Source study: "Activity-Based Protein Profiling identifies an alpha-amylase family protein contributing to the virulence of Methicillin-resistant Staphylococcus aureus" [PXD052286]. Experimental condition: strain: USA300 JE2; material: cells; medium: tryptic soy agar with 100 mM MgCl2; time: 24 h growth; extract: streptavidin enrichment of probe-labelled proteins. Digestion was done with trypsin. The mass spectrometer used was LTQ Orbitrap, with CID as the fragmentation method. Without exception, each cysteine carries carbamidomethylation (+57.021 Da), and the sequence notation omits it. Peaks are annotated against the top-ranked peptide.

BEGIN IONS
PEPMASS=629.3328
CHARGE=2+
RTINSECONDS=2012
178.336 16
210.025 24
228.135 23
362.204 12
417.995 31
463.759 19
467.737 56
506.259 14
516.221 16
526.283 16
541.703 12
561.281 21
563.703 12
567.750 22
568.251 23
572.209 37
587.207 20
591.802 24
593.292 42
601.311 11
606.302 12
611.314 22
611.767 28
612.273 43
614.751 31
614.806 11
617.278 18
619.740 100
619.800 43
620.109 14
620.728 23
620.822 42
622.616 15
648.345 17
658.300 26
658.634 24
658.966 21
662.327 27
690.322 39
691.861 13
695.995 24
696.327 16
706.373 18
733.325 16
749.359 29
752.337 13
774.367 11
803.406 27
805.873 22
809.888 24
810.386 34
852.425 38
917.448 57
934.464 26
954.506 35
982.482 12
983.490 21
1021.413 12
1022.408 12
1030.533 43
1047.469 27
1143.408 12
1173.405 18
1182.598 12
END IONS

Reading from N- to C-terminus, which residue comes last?
K, lysine.

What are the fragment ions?
561.281 [y4], 690.322 [y5 +E], 803.406 [y6 +L], 917.448 [y7 +N], 1030.533 [y8 +I], 228.135 [b2 +LN], 620.822 [precursor-NH3 2+]

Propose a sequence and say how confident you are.
LNINLENWNK
Probability correct: 99%
Other contenders: none

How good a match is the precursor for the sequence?
Calculated m/z: 629.3329; error: -0.2 ppm.

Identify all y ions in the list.
y4, y5, y6, y7 and y8.

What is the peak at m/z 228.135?
You are looking at b2 at m/z 228.135, which corresponds to the first 2 residues (LN), charge 1+.